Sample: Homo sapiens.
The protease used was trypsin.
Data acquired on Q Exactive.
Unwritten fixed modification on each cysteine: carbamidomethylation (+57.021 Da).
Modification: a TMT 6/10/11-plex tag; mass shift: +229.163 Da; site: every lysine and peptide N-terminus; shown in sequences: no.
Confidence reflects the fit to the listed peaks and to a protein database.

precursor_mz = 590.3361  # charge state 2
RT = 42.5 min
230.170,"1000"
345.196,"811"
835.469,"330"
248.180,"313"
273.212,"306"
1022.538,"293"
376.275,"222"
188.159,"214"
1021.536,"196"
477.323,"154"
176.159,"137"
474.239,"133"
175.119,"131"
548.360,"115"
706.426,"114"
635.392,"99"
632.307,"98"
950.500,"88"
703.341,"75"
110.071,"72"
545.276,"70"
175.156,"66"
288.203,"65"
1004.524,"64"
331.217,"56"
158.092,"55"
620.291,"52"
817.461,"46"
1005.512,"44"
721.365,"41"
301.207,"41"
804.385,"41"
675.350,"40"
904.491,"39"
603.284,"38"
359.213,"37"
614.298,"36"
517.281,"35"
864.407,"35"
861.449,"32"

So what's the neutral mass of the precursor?
1178.658 Da, obtained as 2 × (m/z − 1.00728).

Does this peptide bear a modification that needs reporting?
Yes; deamidation on N1.

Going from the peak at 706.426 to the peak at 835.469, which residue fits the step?
Between the peaks lies a gap of 129.043, matching glutamate (E), for which the residue mass is 129.043.

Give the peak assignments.
376.275: y1+ +K; 477.323: y2+ +T; 548.360: y3+ +A; 635.392: y4+ +S; 706.426: y5+ +A; 835.469: y6+ +E; 345.196: b1+ +N(deam); 474.239: b2+ +E; 545.276: b3+ +A; 632.307: b4+ +S; 703.341: b5+ +A; 804.385: b6+ +T; 817.461: y6-H2O+; 614.298: b4-H2O+; 517.281: a3+; 675.350: a5+; 230.170: intact tag

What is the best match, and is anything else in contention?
{"N(deam)EASATK": 0.99}